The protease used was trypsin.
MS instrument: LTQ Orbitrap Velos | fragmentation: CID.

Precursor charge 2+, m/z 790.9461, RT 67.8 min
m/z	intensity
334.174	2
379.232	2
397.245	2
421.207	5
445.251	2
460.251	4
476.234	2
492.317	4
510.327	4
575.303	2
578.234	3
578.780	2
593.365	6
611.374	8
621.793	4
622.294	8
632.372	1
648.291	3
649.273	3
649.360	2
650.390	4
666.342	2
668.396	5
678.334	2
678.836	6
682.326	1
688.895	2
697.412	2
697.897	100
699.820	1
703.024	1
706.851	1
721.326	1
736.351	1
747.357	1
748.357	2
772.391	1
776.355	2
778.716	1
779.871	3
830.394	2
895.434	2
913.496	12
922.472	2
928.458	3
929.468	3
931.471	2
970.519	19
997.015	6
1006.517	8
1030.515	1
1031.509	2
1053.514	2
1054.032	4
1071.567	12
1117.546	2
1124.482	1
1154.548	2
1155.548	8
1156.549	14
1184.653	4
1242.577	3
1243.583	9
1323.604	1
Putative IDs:
#1 SVPIITGPAAVVAEQ[Deamidated]K | highly likely
PTMs: deamidation on Q15
Bonds covered: 7 of 15
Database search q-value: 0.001
Precursor neutral mass: 1579.878 Da
Assignments:
- 476.234: y4
- 575.303: y5
- 913.496: y9
- 970.519: y10
- 1071.567: y11
- 1184.653: y12
- 697.897: y14++
- 397.245: b4
- 510.327: b5
- 611.374: b6
- 668.396: b7
- 688.895: y14-H2O++
- 379.232: b4-H2O
- 492.317: b5-H2O
- 593.365: b6-H2O
- 650.390: b7-H2O